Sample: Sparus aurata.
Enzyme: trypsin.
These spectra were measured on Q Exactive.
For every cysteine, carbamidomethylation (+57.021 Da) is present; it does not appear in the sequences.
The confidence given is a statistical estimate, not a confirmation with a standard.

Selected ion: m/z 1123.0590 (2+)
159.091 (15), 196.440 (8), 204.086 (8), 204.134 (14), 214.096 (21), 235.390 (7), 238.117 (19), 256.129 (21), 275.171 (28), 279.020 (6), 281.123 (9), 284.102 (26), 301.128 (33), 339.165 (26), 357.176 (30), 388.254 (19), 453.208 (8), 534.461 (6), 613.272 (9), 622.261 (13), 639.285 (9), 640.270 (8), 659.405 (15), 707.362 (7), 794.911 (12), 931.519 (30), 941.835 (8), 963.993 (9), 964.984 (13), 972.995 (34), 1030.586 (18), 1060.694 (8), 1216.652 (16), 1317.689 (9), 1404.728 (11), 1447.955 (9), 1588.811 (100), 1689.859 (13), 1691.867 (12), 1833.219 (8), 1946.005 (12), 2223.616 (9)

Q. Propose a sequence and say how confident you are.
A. WNPSATPSSTGEVGSQTGIIAGK
Match probability: 0.99

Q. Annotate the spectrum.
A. 159.09 immonium W, 204.13 y2, 238.12 internal PSA-H2O, 256.13 internal PSA, 275.17 y3, 284.10 b2-NH3, 301.13 b2, 357.18 internal PSAT, 388.25 y4, 639.29 b6-H2O, 640.27 b6-NH3, 659.41 y7, 794.91 y17++, 931.52 y10, 963.99 y21-H2O++, 973.00 y21++, 1030.59 y11, 1216.65 y13, 1317.69 y14, 1404.73 y15, 1588.81 y17, 1689.86 y18

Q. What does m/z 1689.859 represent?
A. Peak at m/z 1689.859, assigned y18: the last 18 residues (TPSSTGEVGSQTGIIAGK), charge 1+.

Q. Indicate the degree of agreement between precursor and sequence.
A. The theoretical value, m/z 1123.0584, yields a relative error of +0.5 ppm.